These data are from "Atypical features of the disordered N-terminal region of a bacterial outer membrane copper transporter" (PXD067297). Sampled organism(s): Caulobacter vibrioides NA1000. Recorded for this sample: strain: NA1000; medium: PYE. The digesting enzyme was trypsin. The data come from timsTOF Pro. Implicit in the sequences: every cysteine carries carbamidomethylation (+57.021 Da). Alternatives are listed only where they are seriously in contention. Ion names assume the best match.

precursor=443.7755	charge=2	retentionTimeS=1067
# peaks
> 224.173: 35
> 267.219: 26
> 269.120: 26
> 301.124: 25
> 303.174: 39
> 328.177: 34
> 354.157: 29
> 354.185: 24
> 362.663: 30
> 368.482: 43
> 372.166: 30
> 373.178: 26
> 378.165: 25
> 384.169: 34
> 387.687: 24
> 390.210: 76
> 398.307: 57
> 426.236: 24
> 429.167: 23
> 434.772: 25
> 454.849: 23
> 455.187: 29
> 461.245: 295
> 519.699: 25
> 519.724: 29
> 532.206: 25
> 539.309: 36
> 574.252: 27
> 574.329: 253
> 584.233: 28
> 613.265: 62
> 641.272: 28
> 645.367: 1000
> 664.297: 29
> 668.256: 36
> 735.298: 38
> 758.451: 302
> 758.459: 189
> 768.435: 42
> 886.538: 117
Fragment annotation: 303.174 y3 +GAR | 390.210 y4 +S | 461.245 y5 +A | 574.329 y6 +I | 645.367 y7 +A | 758.451 y8 +L | 224.173 b2-H2O | 434.772 precursor-H2O++
Peptide matches: {"KLAIASGAR": "confident, 99%"}
Modifications: none; Monoisotopic mass: 885.5396 Da; Bonds covered: 6 of 8; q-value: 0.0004; From protein: Dimethylallyltransferase/geranyltranstransferase (CCNA_02150, A0A0H3C9P5); Protein positions: 144-152; Taxon: Caulobacter vibrioides